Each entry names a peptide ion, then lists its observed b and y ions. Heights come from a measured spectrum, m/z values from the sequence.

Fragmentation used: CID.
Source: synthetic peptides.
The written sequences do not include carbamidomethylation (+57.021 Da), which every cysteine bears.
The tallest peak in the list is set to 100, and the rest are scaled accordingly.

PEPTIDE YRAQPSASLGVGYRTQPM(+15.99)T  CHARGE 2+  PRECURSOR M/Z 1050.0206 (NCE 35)
868.447 / 100 b16^2, 990.491 / 99 b18^2
968.489 / 80 y18^2, 854.920 / 37 y16^2
753.894 / 34 b14^2, 804.418 / 32 b15^2
1130.595 / 30 b11, 1580.774 / 29 y15
774.389 / 27 b7, 974.505 / 25 b9
969.446 / 24 y8, 519.267 / 24 b4
790.891 / 17 y15^2, 1325.652 / 14 y12
364.154 / 14 y3, 1350.680 / 13 b13
749.361 / 11 y6, 675.844 / 11 b13^2
1125.536 / 11 y10, 1779.869 / 10 y17
916.974 / 10 b17^2, 703.352 / 10 b6
1031.527 / 9 b10, 861.421 / 9 b8
912.424 / 9 y7, 1187.617 / 7 b12
391.209 / 7 b3, 320.172 / 7 b2
1396.689 / 6 y13, 1238.620 / 6 y11
492.212 / 5 y4, 616.320 / 5 b5
1708.832 / 5 y16, 516.267 / 4 b10^2
1068.514 / 4 y9, 742.364 / 4 y14^2
1506.781 / 4 b14, 593.260 / 3 y5
890.438 / 3 y17^2, 1735.887 / 2 b16
594.312 / 2 b12^2, 487.756 / 2 b9^2
563.271 / 1 y10^2, 1483.721 / 1 y14
663.330 / 1 y12^2

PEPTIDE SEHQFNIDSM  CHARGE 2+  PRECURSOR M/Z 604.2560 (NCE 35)
529.731 / 100 b9^2, 856.395 / 52 b7
971.422 / 36 b8, 237.090 / 19 y2
1058.454 / 18 b9, 743.311 / 15 b6
352.117 / 12 y3, 629.268 / 11 b5
486.215 / 10 b8^2, 465.201 / 8 y4
579.244 / 6 y5, 428.701 / 5 b7^2
482.199 / 4 b4, 726.313 / 4 y6
217.082 / 3 b2, 991.430 / 3 y8
354.141 / 2 b3, 854.371 / 1 y7
372.159 / 1 b6^2, 496.219 / 1 y8^2
315.138 / 1 b5^2

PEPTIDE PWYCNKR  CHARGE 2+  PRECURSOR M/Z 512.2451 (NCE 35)
740.351 / 100 y5, 284.139 / 32 b2
463.719 / 32 y6^2, 577.287 / 20 y4
926.430 / 13 y6, 849.371 / 8 b6
447.203 / 6 b3, 175.119 / 5 y1
417.257 / 4 y3, 370.679 / 3 y5^2
303.214 / 2 y2, 607.233 / 2 b4
721.276 / 1 b5, 289.147 / 1 y4^2

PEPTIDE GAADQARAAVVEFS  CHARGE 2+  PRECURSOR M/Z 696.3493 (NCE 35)
1010.538 / 100 b11, 911.469 / 100 b10
570.294 / 90 b12^2, 667.839 / 86 y13^2
1139.580 / 42 b12, 812.401 / 34 b9
505.773 / 28 b11^2, 580.298 / 27 y5
481.229 / 24 y4, 253.118 / 20 y2
382.161 / 19 y3, 670.327 / 15 b7
456.238 / 15 b10^2, 651.335 / 14 y6
315.130 / 6 b4, 741.364 / 6 b8
475.259 / 6 y9^2, 632.320 / 6 y12^2
949.510 / 6 y9, 878.473 / 6 y8
539.288 / 5 y10^2, 514.226 / 5 b6
443.188 / 4 b5, 1077.569 / 4 y10
371.186 / 4 b8^2, 722.372 / 3 y7
1192.596 / 2 y11, 1286.649 / 1 b13
200.103 / 1 b3

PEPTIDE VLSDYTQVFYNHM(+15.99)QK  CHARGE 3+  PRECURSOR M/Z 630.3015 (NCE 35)
838.872 / 100 y13^2, 895.414 / 5 y14^2
213.160 / 5 b2, 795.356 / 4 y12^2
737.843 / 4 y11^2, 656.311 / 3 y10^2
807.388 / 1 b7, 605.787 / 1 y9^2
300.192 / 1 b3, 836.372 / 1 y6
559.266 / 1 y4, 492.224 / 1 y7^2
541.758 / 1 y8^2, 578.282 / 1 b5
415.219 / 1 b4, 673.309 / 1 y5
983.440 / 1 y7, 807.867 / 1 b13^2
422.207 / 1 y3, 906.457 / 1 b8
418.690 / 1 y6^2, 871.896 / 1 b14^2
1053.525 / 1 b9, 1082.509 / 1 y8
275.171 / 1 y2, 1210.567 / 1 y9
337.158 / 1 y5^2

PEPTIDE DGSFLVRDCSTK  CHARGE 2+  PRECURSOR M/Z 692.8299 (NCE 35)
635.316 / 100 y11^2, 890.437 / 23 b8
495.223 / 19 y4, 865.420 / 10 y7
766.351 / 9 y6, 775.410 / 8 b7
978.504 / 6 y8, 1238.547 / 6 b11
606.806 / 4 y10^2, 610.250 / 4 y5
563.290 / 4 y9^2, 1137.499 / 4 b10
1050.467 / 3 b9, 489.755 / 2 y8^2
248.160 / 2 y2, 520.240 / 2 b5
335.193 / 2 y3, 1125.572 / 2 y9
260.088 / 1 b3, 407.156 / 1 b4
619.309 / 1 b6, 433.213 / 1 y7^2
388.208 / 1 b7^2, 525.737 / 1 b9^2
1212.604 / 1 y10, 569.253 / 1 b10^2
1269.626 / 1 y11

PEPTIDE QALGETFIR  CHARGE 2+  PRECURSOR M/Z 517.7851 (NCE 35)
536.319 / 100 y4, 722.383 / 76 y6
418.237 / 51 y7^2, 499.251 / 43 b5
435.271 / 35 y3, 835.467 / 34 y7
665.362 / 26 y5, 288.203 / 22 y2
175.119 / 17 y1, 313.187 / 15 b3
200.103 / 10 b2, 860.451 / 3 b8
906.504 / 2 y8, 370.208 / 2 b4
600.299 / 1 b6, 747.367 / 1 b7
333.184 / 1 y5^2, 361.695 / 1 y6^2

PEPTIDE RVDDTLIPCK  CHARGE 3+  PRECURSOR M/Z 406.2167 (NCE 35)
700.362 / 100 b6, 517.280 / 43 y4
350.685 / 40 b6^2, 587.278 / 22 b5
259.144 / 20 y4^2, 307.143 / 17 y2
315.686 / 10 y5^2, 486.231 / 10 b4
294.143 / 6 b5^2, 202.602 / 6 y3^2
630.364 / 5 y5, 371.204 / 5 b3
147.113 / 5 y1, 813.446 / 3 b7
366.210 / 3 y6^2, 530.771 / 2 y9^2
455.753 / 1 b8^2, 243.619 / 1 b4^2
404.196 / 1 y3, 186.106 / 1 b3^2
481.237 / 1 y8^2, 256.177 / 1 b2
154.075 / 1 y2^2, 407.227 / 1 b7^2
846.439 / 1 y7

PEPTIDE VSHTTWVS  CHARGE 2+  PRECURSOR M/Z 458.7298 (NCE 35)
406.208 / 100 b7^2, 811.410 / 33 b7
712.341 / 32 b6, 356.674 / 6 b6^2
205.118 / 4 y2, 526.262 / 2 b5
391.198 / 1 y3, 425.214 / 1 b4
187.108 / 1 b2, 324.167 / 1 b3
593.293 / 1 y5, 492.245 / 1 y4
730.352 / 1 y6, 817.384 / 1 y7
409.196 / 1 y7^2, 365.680 / 1 y6^2